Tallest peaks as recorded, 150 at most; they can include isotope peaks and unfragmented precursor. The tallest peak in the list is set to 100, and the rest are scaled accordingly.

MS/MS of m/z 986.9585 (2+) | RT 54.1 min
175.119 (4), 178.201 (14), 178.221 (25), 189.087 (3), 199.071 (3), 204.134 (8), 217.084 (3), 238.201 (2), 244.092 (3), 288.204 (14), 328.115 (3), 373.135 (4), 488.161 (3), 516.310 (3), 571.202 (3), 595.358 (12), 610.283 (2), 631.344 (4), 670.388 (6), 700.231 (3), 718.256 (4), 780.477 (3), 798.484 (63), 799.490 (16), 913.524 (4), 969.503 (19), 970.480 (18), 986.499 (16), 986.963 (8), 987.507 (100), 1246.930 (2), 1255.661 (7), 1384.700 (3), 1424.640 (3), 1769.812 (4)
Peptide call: DTEDQEDQVDPRLIDGK - 0.90
Modified residues: none
Theoretical neutral mass: 1971.9021 Da
Error: +0.2 ppm
Matched intensity: 41%
Cleavages seen: 6 of 16
Observed mass: 1971.902 Da
Annotation: 189.09 -> a2, 199.07 -> b2-H2O, 204.13 -> y2, 217.08 -> b2, 244.09 -> int DQ, 328.12 -> b3-H2O, 373.14 -> int EDQ, 488.16 -> int DQED, 571.20 -> b5-H2O, 595.36 -> int PRLID, 700.23 -> b6-H2O, 718.26 -> b6, 780.48 -> y7-H2O, 798.48 -> y7, 799.49 -> y7 isotope, 913.52 -> y8, 986.96 -> parent(2+), 1255.66 -> y11, 1384.70 -> y12, 1769.81 -> b15

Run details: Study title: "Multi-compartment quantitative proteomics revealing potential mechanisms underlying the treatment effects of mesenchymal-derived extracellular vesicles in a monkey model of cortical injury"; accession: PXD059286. This sample is of Macaca mulatta origin. Recorded for this sample: material: depleted plasma; health: cortical injury of primary motor cortex; time: 14 days after injury (before second infusion). The proteins underwent trypsin digestion. Tandem mass spectra were obtained on Orbitrap Fusion Lumos by means of HCD fragmentation.